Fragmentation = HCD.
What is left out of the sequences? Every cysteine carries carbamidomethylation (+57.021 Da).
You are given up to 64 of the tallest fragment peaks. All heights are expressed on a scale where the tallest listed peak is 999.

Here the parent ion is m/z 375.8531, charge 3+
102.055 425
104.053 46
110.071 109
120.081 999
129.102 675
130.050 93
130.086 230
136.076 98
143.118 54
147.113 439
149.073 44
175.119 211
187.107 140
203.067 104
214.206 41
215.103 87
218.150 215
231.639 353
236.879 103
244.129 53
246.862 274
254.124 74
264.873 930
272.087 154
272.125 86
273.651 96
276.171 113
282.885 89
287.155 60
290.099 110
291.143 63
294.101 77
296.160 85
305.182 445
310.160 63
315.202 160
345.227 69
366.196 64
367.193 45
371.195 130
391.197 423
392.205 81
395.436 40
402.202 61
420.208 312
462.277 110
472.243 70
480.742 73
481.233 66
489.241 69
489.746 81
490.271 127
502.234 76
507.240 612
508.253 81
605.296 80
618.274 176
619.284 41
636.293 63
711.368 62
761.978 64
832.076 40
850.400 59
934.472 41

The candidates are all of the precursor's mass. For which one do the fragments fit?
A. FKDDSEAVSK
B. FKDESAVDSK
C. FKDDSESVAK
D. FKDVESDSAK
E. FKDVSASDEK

D, FKDVESDSAK. Matched fragment ions of the b and y series: 4 for A, 4 for B, 5 for C, 12 for D and 7 for E.

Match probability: 99%
Peak assignments:
imm. E 102.055
imm. F 120.081
y1-H2O 129.102
y1-NH3 130.086
y1 147.113
int. DV-CO 187.107
int. SD 203.067
int. DV 215.103
y2 218.150
int. KD 244.129
y5 2+ 254.124
int. SDS-H2O 272.087
b2 276.171
int. SDS 290.099
y3 305.182
b5 2+ 310.160
b3 391.197
y4-H2O 402.202
y4 420.208
int. KDVE 472.243
y9-H2O 2+ 480.742
y9-NH3 2+ 481.233
y9 2+ 489.746
b4 490.271
y5 507.240
y6-H2O 618.274
y6 636.293